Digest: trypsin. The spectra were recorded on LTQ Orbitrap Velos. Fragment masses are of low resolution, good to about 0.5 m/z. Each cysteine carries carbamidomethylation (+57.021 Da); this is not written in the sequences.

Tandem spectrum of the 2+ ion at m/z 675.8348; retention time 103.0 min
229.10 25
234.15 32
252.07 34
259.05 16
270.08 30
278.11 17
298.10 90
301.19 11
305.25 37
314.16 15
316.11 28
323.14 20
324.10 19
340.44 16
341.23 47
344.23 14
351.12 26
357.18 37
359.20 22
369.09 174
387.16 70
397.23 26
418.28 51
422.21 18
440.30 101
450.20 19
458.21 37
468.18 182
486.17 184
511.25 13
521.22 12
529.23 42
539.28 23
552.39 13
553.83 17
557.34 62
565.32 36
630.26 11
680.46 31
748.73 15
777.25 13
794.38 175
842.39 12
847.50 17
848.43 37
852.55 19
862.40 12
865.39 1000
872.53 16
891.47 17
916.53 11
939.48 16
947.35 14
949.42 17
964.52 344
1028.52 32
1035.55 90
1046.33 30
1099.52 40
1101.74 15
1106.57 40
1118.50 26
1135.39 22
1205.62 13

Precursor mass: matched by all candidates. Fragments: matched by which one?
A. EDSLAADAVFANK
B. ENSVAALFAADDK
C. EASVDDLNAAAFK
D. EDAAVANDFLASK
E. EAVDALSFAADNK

Candidate D. Totals of matched b and y ions: 4 for A, 2 for B, 2 for C, 18 for D and 2 for E.

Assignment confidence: almost certain, 99%
Peak annotations:
- y(2), 234.15
- b(3)-H2O, 298.10
- y(3), 305.25
- b(3), 316.11
- a(4), 359.20
- b(4)-H2O, 369.09
- b(4), 387.16
- y(4), 418.28
- a(5), 458.21
- b(5)-H2O, 468.18
- b(5), 486.17
- a(6), 529.23
- b(6)-H2O, 539.28
- b(6), 557.34
- y(5), 565.32
- y(6), 680.46
- y(7), 794.38
- y(8)-NH3, 848.43
- y(8), 865.39
- y(9), 964.52
- b(10)-H2O, 1028.52
- y(10), 1035.55
- b(10), 1046.33
- b(11)-H2O, 1099.52
- y(11), 1106.57